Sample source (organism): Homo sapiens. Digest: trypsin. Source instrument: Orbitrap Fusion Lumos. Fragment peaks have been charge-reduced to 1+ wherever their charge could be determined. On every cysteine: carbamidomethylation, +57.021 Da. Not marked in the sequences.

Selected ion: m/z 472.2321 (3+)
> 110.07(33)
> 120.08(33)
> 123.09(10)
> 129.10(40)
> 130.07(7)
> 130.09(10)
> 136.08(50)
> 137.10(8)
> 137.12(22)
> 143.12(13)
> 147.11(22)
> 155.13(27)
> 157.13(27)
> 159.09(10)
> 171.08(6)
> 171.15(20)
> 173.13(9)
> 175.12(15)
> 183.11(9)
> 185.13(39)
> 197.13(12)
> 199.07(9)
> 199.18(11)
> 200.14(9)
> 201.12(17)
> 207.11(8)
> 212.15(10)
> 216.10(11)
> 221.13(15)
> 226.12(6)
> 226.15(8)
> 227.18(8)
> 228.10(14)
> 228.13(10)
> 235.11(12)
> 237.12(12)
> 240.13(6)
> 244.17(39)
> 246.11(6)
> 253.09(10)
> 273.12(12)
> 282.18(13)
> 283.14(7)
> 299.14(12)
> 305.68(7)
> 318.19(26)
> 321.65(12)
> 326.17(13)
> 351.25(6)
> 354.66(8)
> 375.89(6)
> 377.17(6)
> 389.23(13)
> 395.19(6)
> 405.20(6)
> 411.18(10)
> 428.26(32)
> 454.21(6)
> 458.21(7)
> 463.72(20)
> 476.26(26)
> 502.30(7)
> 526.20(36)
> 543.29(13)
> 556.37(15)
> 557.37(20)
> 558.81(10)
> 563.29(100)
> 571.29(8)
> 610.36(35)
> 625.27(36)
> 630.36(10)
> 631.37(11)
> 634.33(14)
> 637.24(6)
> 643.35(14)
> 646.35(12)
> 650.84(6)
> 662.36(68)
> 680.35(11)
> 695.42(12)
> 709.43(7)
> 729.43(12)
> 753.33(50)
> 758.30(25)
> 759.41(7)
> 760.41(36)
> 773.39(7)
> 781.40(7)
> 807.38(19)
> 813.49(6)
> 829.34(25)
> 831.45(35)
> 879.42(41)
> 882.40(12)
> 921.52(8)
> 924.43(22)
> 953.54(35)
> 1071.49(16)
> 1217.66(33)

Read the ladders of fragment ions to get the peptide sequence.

Taking the precursor at m/z 472.2321 with its charge of 3+, we get a neutral mass of 1413.674 Da.

The y-ion series, read from the C-terminus, with a start of 19.018 (water plus a proton):
y1 155.13: +136.11 = K(+8.01)
y2 318.19: +163.06 = Y
y3 389.23: +71.04 = A
y4 476.26: +87.03 = S
y5 563.29: +87.03 = S
y6 662.36: +99.07 = V
From the final y ion to the full peptide (MH+): 752.32 = unidentified residues

b ladder, starting at 1.007 for a proton, read from the N-terminus:
b? 411.18: +410.17 = unidentified residues
b? 526.20: +115.02 = D
b? 625.27: +99.07 = V
b? 753.33: +128.06 = Q

Sequence with mass gaps: {410.17}DVQVSSAYK[+8.0142].

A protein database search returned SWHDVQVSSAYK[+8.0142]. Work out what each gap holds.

SWH accounts for the 410.17 gap (calc. 410.170).
The whole peptide comes to 1413.677 Da, against 1413.674 measured.

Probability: 99%
What each peak is: 110.07 Imm-H; 136.08 Imm-Y; 137.12 y1-H2O; 155.13 y1; 159.09 Imm-W; 228.10 SSA-H2O internal; 246.11 SSA internal; 318.19 y2; 377.17 b6 2+; 389.23 y3; 411.18 b3; 476.26 y4; 526.20 b4; 563.29 y5; 571.29 y10 2+; 625.27 b5; 662.36 y6; 753.33 b6; 773.39 y7-NH3